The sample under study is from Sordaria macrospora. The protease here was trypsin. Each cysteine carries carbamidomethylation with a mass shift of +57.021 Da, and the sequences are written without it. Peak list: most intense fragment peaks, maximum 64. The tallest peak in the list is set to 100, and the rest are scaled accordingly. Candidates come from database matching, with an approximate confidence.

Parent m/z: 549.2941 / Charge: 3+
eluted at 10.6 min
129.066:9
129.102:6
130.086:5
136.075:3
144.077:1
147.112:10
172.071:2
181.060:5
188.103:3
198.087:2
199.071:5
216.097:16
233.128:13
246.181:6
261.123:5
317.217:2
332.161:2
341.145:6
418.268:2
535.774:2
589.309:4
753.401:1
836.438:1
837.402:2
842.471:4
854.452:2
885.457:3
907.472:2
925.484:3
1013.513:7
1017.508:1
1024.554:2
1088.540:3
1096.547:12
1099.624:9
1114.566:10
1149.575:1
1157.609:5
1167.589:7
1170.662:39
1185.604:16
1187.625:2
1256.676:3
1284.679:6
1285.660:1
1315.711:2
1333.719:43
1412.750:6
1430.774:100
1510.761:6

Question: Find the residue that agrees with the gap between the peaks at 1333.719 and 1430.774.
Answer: A difference of 97.055 is observed; it matches proline (P), residue mass 97.053.

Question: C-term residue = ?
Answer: The residue is lysine (K).

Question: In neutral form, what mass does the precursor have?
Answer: Applying (m/z − 1.00728) × 3 yields 1644.860 Da.

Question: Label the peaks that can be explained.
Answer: 147.112 [y1 +K] | 246.181 [y2 +V] | 317.217 [y3 +A] | 418.268 [y4 +T] | 842.471 [y8] | 1099.624 [y10 +TR] | 1170.662 [y11 +A] | 1333.719 [y12 +Y] | 1430.774 [y13 +P] | 216.097 [b2 +TN] | 129.102 [y1-H2O] | 130.086 [y1-NH3] | 1315.711 [y12-H2O] | 1412.750 [y13-H2O] | 198.087 [b2-H2O] | 199.071 [b2-NH3] | 188.103 [a2] | 233.128 [int. PY-CO] | 261.123 [int. PY] | 332.161 [int. PYA] | 589.309 [int. PYATR] | 136.075 [immonium Y]

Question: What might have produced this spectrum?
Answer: TNPYATRPAQQTAVK, probability 0.99